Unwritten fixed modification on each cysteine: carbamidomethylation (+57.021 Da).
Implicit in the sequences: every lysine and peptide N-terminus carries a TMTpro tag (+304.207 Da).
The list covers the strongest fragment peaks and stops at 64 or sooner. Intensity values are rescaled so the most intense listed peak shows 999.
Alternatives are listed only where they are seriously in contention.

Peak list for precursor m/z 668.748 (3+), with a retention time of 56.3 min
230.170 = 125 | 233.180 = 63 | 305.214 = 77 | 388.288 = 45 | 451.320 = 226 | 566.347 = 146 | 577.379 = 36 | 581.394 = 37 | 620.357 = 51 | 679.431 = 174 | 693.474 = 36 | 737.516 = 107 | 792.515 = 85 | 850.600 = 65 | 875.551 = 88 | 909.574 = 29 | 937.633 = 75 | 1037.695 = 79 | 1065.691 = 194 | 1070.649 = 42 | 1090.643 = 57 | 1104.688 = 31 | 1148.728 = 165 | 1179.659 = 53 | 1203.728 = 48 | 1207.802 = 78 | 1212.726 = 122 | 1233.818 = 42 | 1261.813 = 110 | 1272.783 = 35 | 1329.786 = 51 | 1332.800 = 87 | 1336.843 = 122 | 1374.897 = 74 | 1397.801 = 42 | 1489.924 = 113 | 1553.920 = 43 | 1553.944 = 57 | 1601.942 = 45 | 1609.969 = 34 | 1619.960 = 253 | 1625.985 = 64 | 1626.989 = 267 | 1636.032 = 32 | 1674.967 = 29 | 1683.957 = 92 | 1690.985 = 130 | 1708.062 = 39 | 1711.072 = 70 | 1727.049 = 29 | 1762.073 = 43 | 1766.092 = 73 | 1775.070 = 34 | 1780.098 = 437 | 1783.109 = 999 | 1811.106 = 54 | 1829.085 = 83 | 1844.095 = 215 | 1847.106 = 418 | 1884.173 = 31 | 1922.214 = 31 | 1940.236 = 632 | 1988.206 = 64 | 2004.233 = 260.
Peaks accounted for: 305.214 whole tag, 451.320 y1, 566.347 y2, 679.431 y3, 737.516 b1, 792.515 y4, 850.600 b2, 875.551 y5-CH4SO, 937.633 b3, 1037.695 a4, 1065.691 b4, 1090.643 y7-CH4SO, 1148.728 b5-CH4SO, 1203.728 y8-CH4SO, 1212.726 b5, 1261.813 b6-CH4SO, 1374.897 b7-CH4SO, 1489.924 b8-CH4SO, 1553.920 b8, 2004.233 precursor
Sequences that fit:
1. KLSQM(+15.99)ILDK, probability 0.99
PTMs: oxidation on M5 | Formula: C71[13C]21H161N15[15N]6O24S | Share of listed intensity explained: 30% | Backbone bonds with an ion: 8 of 8 | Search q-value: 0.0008 | Order not fixed by the main ion series: none

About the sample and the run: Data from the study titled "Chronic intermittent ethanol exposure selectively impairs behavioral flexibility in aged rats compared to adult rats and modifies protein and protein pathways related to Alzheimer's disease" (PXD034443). The sample under study is from Rattus norvegicus. Sample details: material: hippocampus; time: aged (70 weeks old at start); tmt mix: ethanol gavage and water gavage rats; fraction: 5. Digested with trypsin. Instrument: Q Exactive HF.